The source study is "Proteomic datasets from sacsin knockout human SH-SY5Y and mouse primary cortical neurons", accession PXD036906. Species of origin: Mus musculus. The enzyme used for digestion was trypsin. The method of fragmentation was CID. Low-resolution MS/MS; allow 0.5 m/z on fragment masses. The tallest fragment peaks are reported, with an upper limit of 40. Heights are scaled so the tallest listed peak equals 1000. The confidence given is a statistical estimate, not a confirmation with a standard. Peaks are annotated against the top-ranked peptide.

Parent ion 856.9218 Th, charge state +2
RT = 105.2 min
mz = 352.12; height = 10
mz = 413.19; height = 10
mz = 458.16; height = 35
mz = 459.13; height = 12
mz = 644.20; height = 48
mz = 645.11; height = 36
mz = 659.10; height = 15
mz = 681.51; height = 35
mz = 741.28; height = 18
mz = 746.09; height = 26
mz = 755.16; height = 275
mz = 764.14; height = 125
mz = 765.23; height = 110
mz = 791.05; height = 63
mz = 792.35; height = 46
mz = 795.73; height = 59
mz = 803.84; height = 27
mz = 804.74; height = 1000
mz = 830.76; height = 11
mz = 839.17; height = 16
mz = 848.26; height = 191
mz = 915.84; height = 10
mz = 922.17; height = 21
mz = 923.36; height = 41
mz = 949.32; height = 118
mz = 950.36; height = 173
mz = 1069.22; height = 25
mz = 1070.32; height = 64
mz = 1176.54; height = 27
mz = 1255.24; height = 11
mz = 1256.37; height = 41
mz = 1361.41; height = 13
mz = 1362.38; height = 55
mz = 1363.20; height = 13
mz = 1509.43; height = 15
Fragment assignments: 764.14 y7, 922.17 y9, 1069.22 y10, 458.16 b2, 644.20 b3, 848.26 b5, 949.32 b6, 1361.41 b10, 746.09 y7-18, 459.13 b2 isotope
Best hit: [TMT6plex]-DIWFGTPEGEFVS
Confidence in the match: very strong
Mods: a TMT 6/10/11-plex tag on the N-terminus | Calculated monoisotopic mass: 1711.8296 Da | Intensity explained: 22% | Precursor neutral mass: 1711.829 Da | Cleavage: one end was not made by the enzyme | Order taken from the database: D1-I2, P7-E10, F11-S13